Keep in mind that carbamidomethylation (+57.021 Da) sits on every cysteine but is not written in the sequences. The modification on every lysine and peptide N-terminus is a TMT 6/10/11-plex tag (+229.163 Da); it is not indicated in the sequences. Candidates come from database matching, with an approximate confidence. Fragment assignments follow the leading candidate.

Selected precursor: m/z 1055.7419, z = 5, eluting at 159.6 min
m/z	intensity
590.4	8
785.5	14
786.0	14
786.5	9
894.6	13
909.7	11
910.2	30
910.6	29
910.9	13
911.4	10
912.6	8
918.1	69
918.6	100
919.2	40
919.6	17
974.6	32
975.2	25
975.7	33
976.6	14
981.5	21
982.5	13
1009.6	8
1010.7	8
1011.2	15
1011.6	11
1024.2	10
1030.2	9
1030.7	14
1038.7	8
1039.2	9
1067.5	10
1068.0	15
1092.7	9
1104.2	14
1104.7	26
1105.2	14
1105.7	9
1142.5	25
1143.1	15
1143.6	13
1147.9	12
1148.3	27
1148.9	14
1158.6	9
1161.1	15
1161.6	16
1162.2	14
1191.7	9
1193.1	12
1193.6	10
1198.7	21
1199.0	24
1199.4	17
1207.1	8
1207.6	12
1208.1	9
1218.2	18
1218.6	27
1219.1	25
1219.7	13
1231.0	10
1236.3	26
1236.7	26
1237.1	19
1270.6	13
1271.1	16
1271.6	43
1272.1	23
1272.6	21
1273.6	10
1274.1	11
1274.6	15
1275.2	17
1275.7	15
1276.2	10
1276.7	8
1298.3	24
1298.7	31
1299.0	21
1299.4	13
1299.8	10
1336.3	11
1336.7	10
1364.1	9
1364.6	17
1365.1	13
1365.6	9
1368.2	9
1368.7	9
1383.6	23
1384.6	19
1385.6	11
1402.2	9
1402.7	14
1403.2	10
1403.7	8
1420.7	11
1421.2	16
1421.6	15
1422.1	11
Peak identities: y7 (894.6), y8 (1009.6), y13 2+ (918.1), y14 2+ (974.6), y15 2+ (1038.7), y18 2+ (1218.2), b6 (910.2), b7 (981.5), b9 (1270.6), b10 (1383.6), b16 2+ (1207.1), b18 2+ (1364.1), b19 2+ (1420.7), b7 iso1 (982.5), b10 iso1 (1384.6)
Peptide call: MFSEADACELWIDEKEQWLNNMQIPEKLEDLEVIQHR
Posterior probability: 90%
PTMs: only the fixed ones
Elemental formula: C225[13C]12H368N55[15N]3O71S3
Calculated mass: 5273.6444 Da
Mass error: +5.4 ppm
Intensity explained: 17%
Bond coverage: 12 of 36
Order not fixed by the main ion series: M1-D6, C8-E9, W11-E16, Q17-W18, N20-M22, P25-E29, L31-R37

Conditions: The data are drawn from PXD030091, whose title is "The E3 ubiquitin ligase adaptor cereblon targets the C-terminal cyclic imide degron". Species listed for the study: Homo sapiens and Bos taurus. Proteolytic enzyme: trypsin. The instrument in this experiment was Orbitrap Fusion Lumos; ions were fragmented by CID. Fragment tolerance: 0.5 m/z.